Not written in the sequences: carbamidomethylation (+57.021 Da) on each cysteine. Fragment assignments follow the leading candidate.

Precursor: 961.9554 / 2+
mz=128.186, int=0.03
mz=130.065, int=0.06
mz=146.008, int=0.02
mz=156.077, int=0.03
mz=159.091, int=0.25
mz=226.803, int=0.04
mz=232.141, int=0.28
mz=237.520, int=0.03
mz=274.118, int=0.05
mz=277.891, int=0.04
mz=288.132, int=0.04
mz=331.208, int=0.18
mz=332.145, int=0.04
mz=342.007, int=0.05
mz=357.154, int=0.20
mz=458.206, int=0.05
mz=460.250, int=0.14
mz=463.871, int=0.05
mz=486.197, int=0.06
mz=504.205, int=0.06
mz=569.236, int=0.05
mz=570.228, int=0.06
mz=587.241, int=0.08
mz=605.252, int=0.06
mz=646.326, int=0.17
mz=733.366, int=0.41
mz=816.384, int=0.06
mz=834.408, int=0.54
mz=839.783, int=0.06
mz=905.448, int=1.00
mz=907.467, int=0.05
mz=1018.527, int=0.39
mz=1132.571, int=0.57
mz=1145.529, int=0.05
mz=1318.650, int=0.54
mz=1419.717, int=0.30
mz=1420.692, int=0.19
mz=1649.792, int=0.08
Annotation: [(232.14, "y2 +GR"), (331.21, "y3 +V"), (460.25, "y4 +E"), (646.33, "y5 +W"), (733.37, "y6 +S"), (834.41, "y7 +T"), (905.45, "y8 +A"), (1018.53, "y9 +L"), (1132.57, "y10 +N"), (1318.65, "y11 +W"), (1419.72, "y12 +T"), (1649.79, "y14 +TE"), (274.12, "b2 +WS"), (504.21, "b4 +TE"), (605.25, "b5 +T"), (816.38, "y7-H2O"), (357.15, "b3-H2O"), (486.20, "b4-H2O"), (587.24, "b5-H2O"), (288.13, "internal-TW"), (332.15, "internal-TET"), (159.09, "imm. W")]
Interpretation: WSTETWNLATSWEVGR - 0.99
Modifications: none | Molecular formula: C87H123N23O27 | Calculated monoisotopic mass: 1921.8959 Da | Intensity explained: 87% | Bonds covered: 12 of 15 | Precursor neutral mass: 1921.896 Da

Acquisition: Sample from Homo sapiens. MS2 fragmentation method: HCD.